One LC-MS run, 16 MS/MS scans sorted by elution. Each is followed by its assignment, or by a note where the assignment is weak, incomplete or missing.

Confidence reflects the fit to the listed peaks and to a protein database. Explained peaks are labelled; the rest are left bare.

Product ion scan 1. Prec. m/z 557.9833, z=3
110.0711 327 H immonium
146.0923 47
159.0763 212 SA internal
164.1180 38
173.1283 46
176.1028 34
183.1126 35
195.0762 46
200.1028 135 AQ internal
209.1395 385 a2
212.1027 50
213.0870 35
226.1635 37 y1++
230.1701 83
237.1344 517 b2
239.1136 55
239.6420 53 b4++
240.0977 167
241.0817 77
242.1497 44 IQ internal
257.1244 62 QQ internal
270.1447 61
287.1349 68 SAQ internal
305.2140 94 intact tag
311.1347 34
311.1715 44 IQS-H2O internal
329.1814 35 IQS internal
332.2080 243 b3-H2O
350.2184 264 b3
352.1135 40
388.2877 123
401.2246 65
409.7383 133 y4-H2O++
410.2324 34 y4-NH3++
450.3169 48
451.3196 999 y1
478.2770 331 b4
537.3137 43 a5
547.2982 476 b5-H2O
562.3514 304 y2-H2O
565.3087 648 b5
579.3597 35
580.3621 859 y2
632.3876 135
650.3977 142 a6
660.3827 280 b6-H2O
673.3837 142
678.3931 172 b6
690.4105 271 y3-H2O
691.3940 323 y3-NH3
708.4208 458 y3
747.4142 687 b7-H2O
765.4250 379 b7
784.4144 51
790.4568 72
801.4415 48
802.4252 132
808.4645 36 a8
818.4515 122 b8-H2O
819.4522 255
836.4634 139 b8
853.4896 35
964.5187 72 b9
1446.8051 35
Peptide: HVIQSISAQQEK[+304.2071]
Estimated probability: 99%
PTMs: a TMTpro tag on K12
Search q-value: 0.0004

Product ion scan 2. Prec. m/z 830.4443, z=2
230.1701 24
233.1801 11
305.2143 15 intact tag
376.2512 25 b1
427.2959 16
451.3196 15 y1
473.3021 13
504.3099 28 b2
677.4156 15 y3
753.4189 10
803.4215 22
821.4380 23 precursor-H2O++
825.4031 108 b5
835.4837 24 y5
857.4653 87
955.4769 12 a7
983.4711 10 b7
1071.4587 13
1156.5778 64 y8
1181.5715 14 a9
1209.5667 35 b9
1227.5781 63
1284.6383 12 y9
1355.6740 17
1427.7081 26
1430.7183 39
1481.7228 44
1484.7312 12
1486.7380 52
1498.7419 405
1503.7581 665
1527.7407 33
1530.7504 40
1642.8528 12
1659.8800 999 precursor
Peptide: [+304.2071]-AQPSDSAPEK[+304.2071] with a sodium ion in place of a proton (+21.982 Da); the site is not settled
Estimated probability: 40%
Also possible: anything else (confidence 60%)

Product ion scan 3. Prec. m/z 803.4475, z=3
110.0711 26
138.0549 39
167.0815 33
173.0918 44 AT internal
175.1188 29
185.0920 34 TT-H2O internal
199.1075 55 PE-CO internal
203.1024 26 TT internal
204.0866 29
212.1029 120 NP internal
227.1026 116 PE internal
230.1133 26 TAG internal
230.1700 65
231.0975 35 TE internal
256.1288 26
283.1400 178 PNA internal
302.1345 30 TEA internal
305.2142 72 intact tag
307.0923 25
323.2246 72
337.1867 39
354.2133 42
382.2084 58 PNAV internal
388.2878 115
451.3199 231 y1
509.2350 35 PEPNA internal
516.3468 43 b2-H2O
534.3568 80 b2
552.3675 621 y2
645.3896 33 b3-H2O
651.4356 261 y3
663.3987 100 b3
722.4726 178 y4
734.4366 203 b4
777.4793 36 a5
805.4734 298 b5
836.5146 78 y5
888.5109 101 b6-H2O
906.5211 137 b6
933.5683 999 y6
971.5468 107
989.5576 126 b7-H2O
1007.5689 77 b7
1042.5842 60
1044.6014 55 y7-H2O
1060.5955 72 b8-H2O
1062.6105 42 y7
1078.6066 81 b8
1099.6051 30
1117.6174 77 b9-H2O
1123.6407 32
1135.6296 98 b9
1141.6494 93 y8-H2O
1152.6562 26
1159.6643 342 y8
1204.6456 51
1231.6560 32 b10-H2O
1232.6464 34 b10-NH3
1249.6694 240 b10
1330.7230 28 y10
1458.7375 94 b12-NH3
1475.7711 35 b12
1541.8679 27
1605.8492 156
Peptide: K[+304.2071]TEAATTAGNPEPNAVTK[+304.2071]
Estimated probability: 90%
Also possible: [+304.2071]-KTEAATTAGNPEPNAVTK[+304.2071] (confidence 5%)
PTMs: a TMTpro tag on K1 and a TMTpro tag on K18
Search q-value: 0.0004

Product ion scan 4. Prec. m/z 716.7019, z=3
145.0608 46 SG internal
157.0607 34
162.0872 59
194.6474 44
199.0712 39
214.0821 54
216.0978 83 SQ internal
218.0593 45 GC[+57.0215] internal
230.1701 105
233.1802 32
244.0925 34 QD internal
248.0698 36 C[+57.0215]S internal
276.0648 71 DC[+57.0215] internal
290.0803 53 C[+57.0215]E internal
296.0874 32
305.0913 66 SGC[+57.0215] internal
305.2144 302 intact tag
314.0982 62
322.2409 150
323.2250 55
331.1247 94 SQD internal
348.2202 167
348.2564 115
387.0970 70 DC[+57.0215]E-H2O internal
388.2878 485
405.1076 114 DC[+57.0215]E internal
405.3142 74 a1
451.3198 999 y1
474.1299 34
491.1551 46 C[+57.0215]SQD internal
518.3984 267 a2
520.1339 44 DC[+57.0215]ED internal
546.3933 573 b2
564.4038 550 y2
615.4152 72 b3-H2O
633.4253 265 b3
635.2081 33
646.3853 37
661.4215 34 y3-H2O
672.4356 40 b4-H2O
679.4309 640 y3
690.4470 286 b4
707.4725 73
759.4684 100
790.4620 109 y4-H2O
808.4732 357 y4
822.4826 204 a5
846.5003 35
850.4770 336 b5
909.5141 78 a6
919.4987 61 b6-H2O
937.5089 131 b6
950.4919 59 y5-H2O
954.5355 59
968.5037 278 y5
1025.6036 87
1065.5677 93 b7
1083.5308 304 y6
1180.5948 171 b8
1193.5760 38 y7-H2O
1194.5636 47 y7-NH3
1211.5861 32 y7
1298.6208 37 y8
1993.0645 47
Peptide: K[+304.2071]LSGC[+57.0215]SQDC[+57.0215]EDLK[+304.2071]
Estimated probability: 98%
PTMs: a TMTpro tag on K1, carbamidomethylation on C5, carbamidomethylation on C9 and a TMTpro tag on K13
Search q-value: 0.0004

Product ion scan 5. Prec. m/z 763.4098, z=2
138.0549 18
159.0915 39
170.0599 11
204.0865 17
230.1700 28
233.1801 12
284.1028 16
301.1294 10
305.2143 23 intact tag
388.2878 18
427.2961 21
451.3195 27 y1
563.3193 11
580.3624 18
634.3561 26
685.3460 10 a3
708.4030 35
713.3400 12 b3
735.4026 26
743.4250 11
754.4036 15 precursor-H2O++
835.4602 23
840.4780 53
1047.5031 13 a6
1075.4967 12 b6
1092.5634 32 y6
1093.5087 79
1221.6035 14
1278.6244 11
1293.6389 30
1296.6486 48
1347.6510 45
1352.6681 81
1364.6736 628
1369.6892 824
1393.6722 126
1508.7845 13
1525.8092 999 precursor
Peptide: [+304.2071]-EQEFQSK[+304.2071] and a sodium ion in place of a proton (+21.982 Da), position not fixed by the fragments
Estimated probability: 30%
Also possible: anything else (confidence 70%)

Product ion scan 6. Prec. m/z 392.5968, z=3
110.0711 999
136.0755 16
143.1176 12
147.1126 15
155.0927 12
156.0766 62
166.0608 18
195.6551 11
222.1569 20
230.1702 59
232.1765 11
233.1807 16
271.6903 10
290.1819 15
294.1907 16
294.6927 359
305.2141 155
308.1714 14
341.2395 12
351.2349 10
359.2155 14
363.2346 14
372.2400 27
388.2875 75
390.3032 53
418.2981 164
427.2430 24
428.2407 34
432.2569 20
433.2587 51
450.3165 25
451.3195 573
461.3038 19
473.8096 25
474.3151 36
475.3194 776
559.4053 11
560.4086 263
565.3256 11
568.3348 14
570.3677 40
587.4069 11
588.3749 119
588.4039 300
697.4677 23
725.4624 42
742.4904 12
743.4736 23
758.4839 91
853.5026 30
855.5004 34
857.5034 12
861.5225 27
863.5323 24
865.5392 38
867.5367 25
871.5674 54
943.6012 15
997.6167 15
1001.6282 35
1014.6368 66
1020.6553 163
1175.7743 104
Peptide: no peptide assigned

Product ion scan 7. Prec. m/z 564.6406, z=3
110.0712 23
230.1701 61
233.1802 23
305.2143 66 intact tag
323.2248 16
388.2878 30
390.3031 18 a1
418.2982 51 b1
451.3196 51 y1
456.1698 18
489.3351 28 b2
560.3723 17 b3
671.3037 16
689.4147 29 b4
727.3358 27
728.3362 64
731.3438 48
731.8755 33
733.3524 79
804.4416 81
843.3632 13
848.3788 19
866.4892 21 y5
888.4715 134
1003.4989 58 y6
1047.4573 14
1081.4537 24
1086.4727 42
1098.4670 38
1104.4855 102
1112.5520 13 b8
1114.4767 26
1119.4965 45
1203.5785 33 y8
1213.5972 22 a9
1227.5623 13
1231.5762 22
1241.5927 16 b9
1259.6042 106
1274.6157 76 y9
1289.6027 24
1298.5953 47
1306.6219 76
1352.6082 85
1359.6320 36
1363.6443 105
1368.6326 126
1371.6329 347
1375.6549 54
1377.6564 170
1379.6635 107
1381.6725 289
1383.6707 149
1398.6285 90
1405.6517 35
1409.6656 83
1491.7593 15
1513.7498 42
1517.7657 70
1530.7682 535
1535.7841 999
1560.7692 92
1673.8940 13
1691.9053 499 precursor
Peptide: [+304.2071]-LAAEDATNEK[+304.2071] plus a sodium ion in place of a proton (+21.982 Da), site not determined
Estimated probability: 40%
Also possible: anything else (confidence 60%)

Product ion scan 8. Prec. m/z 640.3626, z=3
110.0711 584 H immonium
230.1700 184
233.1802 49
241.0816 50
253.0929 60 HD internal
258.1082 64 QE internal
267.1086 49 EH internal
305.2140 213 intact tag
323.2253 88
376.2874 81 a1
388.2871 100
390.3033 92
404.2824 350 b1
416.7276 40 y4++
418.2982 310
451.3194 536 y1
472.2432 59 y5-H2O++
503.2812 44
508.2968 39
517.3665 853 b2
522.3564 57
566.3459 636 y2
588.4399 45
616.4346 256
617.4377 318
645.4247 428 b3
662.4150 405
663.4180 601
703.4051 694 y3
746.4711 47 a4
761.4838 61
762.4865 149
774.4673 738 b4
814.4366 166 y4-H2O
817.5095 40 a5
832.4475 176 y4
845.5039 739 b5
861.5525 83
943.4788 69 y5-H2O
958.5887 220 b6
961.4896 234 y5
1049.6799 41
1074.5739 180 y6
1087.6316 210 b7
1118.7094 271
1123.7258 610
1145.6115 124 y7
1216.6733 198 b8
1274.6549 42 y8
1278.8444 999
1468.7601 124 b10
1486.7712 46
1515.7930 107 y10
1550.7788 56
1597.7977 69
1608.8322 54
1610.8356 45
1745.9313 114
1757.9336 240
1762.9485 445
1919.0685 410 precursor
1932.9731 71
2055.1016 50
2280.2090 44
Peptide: [+304.2071]-VIQEALEEHDK[+304.2071]
Estimated probability: 99%
PTMs: a TMTpro tag on the N-terminus and a TMTpro tag on K11
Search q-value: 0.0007

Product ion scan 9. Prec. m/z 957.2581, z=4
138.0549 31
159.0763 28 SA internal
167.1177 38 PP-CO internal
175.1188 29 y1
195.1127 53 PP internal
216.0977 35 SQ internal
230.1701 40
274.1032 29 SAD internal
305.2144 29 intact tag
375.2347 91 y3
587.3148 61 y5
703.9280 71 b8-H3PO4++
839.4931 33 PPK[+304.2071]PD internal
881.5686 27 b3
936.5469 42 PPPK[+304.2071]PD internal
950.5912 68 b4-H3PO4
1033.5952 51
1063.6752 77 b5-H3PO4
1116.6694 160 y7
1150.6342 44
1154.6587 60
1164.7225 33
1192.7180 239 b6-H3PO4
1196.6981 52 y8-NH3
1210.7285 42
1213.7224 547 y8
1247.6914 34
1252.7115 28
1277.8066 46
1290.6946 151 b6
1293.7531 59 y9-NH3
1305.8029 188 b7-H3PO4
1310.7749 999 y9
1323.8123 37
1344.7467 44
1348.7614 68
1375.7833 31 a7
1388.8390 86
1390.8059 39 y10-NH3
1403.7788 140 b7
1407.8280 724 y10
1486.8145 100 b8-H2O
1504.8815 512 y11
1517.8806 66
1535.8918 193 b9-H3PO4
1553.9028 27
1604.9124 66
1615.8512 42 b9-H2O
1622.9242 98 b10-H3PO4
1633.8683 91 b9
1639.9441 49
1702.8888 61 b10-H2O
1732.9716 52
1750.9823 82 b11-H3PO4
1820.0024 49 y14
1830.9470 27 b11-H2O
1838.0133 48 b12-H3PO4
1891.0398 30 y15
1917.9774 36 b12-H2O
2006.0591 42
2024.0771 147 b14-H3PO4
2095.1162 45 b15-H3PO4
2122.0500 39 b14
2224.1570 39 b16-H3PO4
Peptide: [+304.2071]-SK[+304.2071]GS[+79.9663]LEITESQSADAEPPPPPK[+304.2071]PDLSR
Estimated probability: 80%
Also possible: [+304.2071]-S[+79.9663]K[+304.2071]GSLEITESQSADAEPPPPPK[+304.2071]PDLSR (confidence 15%)

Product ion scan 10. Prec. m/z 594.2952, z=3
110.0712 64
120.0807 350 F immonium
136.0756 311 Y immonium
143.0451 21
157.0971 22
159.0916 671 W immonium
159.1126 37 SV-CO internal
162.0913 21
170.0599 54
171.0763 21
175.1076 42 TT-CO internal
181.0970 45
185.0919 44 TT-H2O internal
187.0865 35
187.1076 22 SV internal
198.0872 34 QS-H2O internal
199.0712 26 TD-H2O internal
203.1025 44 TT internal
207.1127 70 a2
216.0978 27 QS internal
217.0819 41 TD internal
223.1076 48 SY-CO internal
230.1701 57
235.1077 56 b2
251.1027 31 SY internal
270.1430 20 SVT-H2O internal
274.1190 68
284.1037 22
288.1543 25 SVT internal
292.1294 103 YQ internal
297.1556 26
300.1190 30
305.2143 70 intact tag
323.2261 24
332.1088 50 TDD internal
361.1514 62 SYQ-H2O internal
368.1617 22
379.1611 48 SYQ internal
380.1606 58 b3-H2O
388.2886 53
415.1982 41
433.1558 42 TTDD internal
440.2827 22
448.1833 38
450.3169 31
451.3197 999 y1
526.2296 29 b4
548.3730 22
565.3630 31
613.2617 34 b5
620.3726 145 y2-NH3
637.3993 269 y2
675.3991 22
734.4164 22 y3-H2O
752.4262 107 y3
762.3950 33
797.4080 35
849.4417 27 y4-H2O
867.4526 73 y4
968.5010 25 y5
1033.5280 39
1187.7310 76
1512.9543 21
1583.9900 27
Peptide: FSYQSVTTDDWK[+304.2071]
Estimated probability: 99%
PTMs: a TMTpro tag on K12
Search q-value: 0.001

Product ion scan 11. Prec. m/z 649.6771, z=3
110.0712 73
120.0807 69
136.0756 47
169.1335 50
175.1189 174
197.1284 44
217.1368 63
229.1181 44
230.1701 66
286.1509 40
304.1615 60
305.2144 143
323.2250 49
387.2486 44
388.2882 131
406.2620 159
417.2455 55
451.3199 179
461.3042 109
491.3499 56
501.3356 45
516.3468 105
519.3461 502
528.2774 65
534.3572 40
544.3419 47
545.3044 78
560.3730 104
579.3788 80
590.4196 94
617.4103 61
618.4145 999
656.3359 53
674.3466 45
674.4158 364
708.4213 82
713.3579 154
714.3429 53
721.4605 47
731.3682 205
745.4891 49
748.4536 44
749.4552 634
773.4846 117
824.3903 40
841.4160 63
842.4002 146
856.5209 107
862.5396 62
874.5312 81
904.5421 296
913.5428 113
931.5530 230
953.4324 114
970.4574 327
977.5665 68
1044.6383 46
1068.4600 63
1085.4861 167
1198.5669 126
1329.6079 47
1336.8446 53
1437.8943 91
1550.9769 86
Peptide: no reliable match

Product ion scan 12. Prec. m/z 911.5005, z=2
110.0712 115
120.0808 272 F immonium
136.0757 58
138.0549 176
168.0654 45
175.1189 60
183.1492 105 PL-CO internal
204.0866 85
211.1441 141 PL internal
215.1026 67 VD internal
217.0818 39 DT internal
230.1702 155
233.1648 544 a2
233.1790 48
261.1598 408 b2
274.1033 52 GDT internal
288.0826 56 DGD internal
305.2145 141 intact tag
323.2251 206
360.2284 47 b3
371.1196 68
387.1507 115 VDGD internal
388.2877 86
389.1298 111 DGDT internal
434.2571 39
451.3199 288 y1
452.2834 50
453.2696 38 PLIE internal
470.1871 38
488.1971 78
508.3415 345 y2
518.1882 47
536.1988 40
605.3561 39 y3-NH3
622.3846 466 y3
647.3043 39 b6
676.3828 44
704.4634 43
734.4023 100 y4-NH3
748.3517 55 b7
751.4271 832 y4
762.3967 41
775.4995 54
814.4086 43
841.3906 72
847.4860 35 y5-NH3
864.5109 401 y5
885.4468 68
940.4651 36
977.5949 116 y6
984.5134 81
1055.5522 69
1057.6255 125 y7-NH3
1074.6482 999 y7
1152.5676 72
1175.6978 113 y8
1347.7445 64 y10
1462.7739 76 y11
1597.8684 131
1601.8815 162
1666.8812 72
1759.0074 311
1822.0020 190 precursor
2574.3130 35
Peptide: FIVDGDTPLIENGK[+304.2071]
Estimated probability: 99%
PTMs: a TMTpro tag on K14
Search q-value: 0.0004

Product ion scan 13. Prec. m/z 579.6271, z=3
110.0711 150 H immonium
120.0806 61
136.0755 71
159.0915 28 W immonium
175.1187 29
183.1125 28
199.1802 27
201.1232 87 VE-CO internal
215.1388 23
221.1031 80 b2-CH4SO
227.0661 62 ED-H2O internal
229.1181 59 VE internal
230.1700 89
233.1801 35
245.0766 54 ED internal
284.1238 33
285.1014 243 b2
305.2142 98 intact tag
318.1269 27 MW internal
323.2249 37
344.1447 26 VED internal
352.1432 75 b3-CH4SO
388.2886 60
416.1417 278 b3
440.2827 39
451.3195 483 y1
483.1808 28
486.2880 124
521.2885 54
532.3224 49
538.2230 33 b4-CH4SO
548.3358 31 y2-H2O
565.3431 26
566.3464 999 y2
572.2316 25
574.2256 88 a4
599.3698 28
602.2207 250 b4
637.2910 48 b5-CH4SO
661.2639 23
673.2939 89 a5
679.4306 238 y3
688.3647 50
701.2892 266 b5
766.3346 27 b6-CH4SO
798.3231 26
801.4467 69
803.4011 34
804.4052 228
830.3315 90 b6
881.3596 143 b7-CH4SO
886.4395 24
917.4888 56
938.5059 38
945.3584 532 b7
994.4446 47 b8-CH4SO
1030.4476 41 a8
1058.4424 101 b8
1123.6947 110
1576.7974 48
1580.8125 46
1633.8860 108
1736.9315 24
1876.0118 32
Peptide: M[+15.9949]HMWVEDLLDK[+304.2071]
Estimated probability: 85%
Also possible: MH[+15.9949]MWVEDLLDK[+304.2071] (confidence 10%)
PTMs: oxidation on M1 and a TMTpro tag on K11

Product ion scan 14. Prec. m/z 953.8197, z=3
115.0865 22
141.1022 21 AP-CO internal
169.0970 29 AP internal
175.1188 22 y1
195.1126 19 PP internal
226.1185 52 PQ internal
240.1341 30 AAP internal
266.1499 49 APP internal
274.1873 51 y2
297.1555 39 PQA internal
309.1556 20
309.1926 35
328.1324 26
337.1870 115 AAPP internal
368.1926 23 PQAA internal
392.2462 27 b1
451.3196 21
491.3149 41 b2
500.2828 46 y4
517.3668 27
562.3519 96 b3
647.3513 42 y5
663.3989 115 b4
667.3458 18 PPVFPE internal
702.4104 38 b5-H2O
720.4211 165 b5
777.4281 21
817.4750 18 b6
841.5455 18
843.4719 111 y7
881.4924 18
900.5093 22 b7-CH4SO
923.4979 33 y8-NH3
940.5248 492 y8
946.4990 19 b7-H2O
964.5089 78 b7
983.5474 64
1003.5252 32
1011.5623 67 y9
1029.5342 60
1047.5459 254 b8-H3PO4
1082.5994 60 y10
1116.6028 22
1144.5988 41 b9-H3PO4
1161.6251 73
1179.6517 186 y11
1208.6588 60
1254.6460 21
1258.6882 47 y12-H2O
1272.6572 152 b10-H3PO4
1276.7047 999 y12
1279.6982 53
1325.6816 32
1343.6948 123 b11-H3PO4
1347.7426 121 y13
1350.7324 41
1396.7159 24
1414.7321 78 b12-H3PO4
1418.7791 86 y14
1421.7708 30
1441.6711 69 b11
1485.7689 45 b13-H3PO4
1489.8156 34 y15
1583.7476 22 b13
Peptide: [+304.2071]-SVATGPM[+15.9949]T[+79.9663]PQAAAPPAAPPVFPEVR
Estimated probability: 95%
PTMs: a TMTpro tag on the N-terminus, oxidation on M7 and phosphorylation on T8
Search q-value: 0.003

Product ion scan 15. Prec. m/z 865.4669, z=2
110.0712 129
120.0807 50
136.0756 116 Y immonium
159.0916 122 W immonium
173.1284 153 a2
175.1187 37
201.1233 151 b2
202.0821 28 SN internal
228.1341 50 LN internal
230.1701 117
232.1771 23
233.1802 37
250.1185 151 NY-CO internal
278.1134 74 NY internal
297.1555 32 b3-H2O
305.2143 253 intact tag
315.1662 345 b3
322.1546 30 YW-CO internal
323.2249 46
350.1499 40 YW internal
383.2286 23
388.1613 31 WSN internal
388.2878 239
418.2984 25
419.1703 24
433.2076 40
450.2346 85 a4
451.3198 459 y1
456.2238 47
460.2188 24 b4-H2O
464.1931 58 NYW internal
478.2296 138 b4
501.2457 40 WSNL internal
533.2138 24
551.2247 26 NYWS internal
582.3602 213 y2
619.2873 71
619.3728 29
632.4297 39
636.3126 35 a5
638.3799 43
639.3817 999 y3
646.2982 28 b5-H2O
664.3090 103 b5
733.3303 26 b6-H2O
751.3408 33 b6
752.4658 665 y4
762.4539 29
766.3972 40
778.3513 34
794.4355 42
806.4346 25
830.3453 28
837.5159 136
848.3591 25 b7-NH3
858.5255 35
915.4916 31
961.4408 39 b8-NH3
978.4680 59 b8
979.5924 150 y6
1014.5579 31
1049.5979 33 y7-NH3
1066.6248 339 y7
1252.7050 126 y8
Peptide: SLNYWSNLLGMK[+304.2071]
Estimated probability: 99%
PTMs: a TMTpro tag on K12
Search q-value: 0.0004

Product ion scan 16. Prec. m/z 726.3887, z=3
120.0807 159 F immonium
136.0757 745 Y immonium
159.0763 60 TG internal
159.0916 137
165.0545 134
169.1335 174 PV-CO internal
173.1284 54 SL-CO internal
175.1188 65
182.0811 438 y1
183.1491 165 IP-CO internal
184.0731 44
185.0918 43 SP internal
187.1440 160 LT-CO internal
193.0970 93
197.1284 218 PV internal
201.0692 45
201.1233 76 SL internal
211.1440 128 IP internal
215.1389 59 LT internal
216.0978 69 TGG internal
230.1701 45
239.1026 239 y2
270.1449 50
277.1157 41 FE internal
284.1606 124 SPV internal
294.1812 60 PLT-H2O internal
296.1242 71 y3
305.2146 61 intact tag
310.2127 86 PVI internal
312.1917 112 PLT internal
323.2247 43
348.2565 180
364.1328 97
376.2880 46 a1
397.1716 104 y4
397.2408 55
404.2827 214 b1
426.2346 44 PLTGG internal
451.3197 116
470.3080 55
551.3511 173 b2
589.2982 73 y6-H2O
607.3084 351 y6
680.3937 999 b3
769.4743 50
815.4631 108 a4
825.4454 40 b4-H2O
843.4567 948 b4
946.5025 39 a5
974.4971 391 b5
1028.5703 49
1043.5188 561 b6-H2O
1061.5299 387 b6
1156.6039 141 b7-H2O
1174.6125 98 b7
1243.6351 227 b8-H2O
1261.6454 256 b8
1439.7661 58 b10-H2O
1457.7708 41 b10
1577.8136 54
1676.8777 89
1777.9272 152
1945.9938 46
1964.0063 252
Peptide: [+304.2071]-VFEYMSLSPVIPLTGGY
Estimated probability: 99%
PTMs: a TMTpro tag on the N-terminus
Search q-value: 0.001

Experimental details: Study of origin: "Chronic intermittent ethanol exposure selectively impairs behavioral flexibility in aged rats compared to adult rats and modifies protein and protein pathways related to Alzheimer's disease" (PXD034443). The sample derives from Rattus norvegicus. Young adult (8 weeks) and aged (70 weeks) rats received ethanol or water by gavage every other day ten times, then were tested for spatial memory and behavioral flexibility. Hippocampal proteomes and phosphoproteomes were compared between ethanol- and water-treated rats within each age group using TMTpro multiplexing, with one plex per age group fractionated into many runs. Experimental condition: material: hippocampus; time: young adult (8 weeks old at start); tmt mix: ethanol gavage and water gavage rats; fraction: 18. Proteolysis: trypsin. Tandem mass spectra were obtained on Q Exactive HF.